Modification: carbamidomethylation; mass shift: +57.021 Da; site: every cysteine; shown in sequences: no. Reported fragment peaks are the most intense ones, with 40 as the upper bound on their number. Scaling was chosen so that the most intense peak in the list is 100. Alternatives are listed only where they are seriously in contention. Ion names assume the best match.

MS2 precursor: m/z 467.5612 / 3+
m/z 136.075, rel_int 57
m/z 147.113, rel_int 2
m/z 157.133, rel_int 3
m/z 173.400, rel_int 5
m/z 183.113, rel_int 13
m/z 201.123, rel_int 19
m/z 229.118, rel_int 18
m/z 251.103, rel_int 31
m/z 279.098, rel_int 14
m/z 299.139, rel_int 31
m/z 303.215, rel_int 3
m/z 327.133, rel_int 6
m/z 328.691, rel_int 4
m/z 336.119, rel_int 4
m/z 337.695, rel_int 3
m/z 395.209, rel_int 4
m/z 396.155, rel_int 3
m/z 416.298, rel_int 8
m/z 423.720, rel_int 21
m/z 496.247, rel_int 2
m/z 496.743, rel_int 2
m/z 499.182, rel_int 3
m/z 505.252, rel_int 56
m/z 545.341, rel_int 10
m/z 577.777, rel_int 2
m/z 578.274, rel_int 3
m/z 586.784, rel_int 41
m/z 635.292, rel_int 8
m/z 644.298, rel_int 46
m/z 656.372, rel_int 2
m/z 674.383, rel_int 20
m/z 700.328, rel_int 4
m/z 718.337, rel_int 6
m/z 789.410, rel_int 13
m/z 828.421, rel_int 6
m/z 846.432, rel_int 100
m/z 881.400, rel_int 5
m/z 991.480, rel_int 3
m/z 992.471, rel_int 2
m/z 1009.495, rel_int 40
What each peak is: 136.075 = Imm-Y, 147.113 = y1, 201.123 = a2, 229.118 = b2, 251.103 = internal DY-CO, 279.098 = internal DY, 299.139 = internal YY-CO, 303.215 = y2, 327.133 = internal YY, 328.691 = y5-H2O(2+), 336.119 = internal YGD, 337.695 = y5(2+), 395.209 = y6(2+), 416.298 = y3, 423.720 = y7(2+), 496.247 = y8-H2O(2+), 496.743 = y8-NH3(2+), 499.182 = internal DYYG, 505.252 = y8(2+), 545.341 = y4, 577.777 = y9-H2O(2+), 578.274 = y9-NH3(2+), 586.784 = y9(2+), 635.292 = y10-H2O(2+), 644.298 = y10(2+), 656.372 = y5-H2O, 674.383 = y5, 789.410 = y6, 828.421 = y7-H2O, 846.432 = y7, 991.480 = y8-H2O, 992.471 = y8-NH3, 1009.495 = y8
Top candidate: LDYYGDEELRK, 0.99
Modifications: none
Elemental formula: C62H93N15O22
Monoisotopic mass: 1399.6620 Da
Mass error: -0.1 ppm
Intensity explained: 94%
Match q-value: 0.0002
Taxon: Ferrimicrobium acidiphilum
Neutral mass: 1399.662 Da
Stretches of unproven order: none

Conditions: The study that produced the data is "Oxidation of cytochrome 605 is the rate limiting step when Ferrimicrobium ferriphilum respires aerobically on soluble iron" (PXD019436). The sample was taken from Ferrimicrobium acidiphilum DSM 19497. Recorded for this sample: run type: fraction series; strain: DSM 19497; material: cells; fraction: basic reverse phase fraction 03. enzyme=trypsin. Fragment spectra were generated by HCD and measured on Orbitrap Fusion.